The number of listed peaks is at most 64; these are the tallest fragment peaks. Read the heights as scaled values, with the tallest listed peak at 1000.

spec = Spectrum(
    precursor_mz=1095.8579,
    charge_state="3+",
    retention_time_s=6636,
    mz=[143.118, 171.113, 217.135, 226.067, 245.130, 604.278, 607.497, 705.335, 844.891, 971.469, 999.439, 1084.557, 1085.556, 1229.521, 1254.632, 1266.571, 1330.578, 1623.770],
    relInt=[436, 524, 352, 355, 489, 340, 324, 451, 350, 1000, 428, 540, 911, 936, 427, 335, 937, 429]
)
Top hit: VALQSDDIELVAVNDP[Oxidation]FITTEYMTYM[Oxidation]FK - 0.85; else other - 0.15
Modified residues: oxidation on P16 and oxidation on M26
Bonds covered: 8 of 27
From protein: Glyceraldehyde-3-phosphate dehydrogenase (LOC101249641, A0A3Q7G9D1)
Residues: 21-48
Protein's organism: Solanum lycopersicum
Fragment ions:
- 604.278: y4
- 705.335: y5 +T
- 999.439: y7 +YM
- 1229.521: y9 +TE
- 1330.578: y10 +T
- 171.113: b2 +VA
- 971.469: b9
- 1084.557: b10 +L
- 1266.571: y10-CH4SO
- 143.118: a2

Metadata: Species sampled: Solanum lycopersicum. The protease used was trypsin. Instrument | Q Exactive.